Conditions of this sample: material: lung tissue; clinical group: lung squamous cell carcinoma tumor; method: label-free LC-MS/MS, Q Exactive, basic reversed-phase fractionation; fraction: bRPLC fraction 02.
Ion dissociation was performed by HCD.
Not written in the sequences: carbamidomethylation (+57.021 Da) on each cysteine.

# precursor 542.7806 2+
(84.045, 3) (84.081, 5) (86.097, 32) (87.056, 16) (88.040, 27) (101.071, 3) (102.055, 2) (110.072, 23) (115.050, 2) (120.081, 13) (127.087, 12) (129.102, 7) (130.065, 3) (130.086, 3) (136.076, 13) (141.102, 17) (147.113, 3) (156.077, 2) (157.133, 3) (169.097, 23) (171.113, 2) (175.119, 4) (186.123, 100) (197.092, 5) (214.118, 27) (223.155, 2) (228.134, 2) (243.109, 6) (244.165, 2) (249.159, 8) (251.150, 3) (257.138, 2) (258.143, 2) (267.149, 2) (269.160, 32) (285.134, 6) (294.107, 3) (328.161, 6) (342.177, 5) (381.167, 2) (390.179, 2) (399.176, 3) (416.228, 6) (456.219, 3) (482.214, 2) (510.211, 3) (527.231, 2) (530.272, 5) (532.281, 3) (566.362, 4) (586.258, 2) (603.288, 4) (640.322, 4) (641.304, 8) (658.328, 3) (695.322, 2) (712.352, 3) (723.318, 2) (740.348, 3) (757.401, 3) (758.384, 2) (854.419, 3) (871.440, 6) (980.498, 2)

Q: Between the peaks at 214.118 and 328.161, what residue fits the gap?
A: The gap comes to 114.043. The residue that fits is asparagine (N), residue mass 114.043.

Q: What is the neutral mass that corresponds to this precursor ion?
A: By the relation M = (m/z − 1.00728) × 2, M is 1083.547 Da.

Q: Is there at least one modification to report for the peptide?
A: No, there is none to report.

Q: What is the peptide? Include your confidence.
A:
  NVNVQNFHI (almost certain)

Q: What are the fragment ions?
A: 186.12 (a2), 269.16 (y2), 86.10 (immonium L/I), 214.12 (b2), 110.07 (immonium H), 87.06 (a1), 120.08 (immonium F), 641.30 (y5-NH3), 871.44 (y7), 243.11 (int. QN), 416.23 (y3), 328.16 (b3), 285.13 (int. FH), 342.18 (int. NVQ), 197.09 (b2-NH3), 530.27 (y4), 658.33 (y5), 757.40 (y6), 101.07 (immonium Q), 251.15 (y2-H2O), 399.18 (int. NFH), 84.05 (immonium Q-NH3), 854.42 (y7-NH3), 456.22 (int. NVQN), 527.23 (int. QNFH), 228.13 (int. VQ), 257.14 (int. FH-CO), 390.18 (int. QNF)

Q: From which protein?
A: Alpha-actinin-4 (ACTN4, O43707), residues 182 to 190.

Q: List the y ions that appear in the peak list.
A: y2, y3, y4, y5, y6 and y7.

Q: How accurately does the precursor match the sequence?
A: Compared with the calculated m/z (542.7803), the error amounts to +0.5 ppm.

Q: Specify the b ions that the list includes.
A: b2 and b3.